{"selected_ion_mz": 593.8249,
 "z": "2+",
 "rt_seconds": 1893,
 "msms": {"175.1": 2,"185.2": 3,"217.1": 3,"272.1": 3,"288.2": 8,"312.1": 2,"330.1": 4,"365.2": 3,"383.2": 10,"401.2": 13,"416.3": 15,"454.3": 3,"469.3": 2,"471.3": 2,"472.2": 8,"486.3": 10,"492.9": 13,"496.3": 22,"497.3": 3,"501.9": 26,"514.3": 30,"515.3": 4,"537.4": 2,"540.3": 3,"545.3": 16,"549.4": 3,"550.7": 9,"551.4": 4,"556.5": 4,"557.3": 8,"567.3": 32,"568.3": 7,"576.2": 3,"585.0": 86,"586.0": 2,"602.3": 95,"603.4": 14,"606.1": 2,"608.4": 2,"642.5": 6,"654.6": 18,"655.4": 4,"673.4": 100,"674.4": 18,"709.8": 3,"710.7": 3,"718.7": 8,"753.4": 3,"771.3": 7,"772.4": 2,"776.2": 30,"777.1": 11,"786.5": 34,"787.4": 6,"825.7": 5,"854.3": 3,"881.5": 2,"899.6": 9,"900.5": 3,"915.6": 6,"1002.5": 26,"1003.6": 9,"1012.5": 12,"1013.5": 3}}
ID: LASEIAGEQIR
Probability correct: 0.99
Not ruled out: -
Modifications: none; Formula: C50H87N15O18; Theoretical neutral mass: 1185.6354 Da; Mass error: -0.1 ppm; Intensity explained: 82%; Bond coverage: 10 of 10; Observed mass: 1185.635 Da; Order not fixed by the main ion series: none
Assigned peaks: {"175.1": "y_1", "288.2": "y_2", "416.3": "y_3", "545.3": "y_4", "602.3": "y_5", "673.4": "y_6", "786.5": "y_7", "915.6": "y_8", "1002.5": "y_9", "501.9": "y_9^2", "537.4": "y_10^2", "185.2": "b_2", "272.1": "b_3", "401.2": "b_4", "514.3": "b_5", "642.5": "b_7", "771.3": "b_8", "899.6": "b_9", "1012.5": "b_10", "492.9": "y_9-18^2", "383.2": "b_4-18", "496.3": "b_5-18", "567.3": "b_6-18", "753.4": "b_8-18", "881.5": "b_9-18", "486.3": "a_5", "557.3": "a_6", "585.0": "prec-18^2", "497.3": "b_5-18+i", "515.3": "b_5+i", "568.3": "b_6-18+i", "603.4": "y_5+i", "674.4": "y_6+i", "772.4": "b_8+i", "787.4": "y_7+i", "900.5": "b_9+i", "1003.6": "y_9+i", "1013.5": "b_10+i"}

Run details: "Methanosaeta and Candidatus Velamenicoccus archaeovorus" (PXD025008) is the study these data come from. The sample: run type: fraction series; organism: Methanosaeta and Candidatus Velamenicoccus archaeovorus (enrichment culture); material: cells; medium: methanogenic medium with limonene as carbon source; extract: 10 000 S pellet (10kS cells); fraction: gel slice 01. The peptides result from digestion with trypsin. Recorded with CID fragmentation (instrument: LTQ Orbitrap Velos). MS2 resolution: low (0.5 m/z tolerance).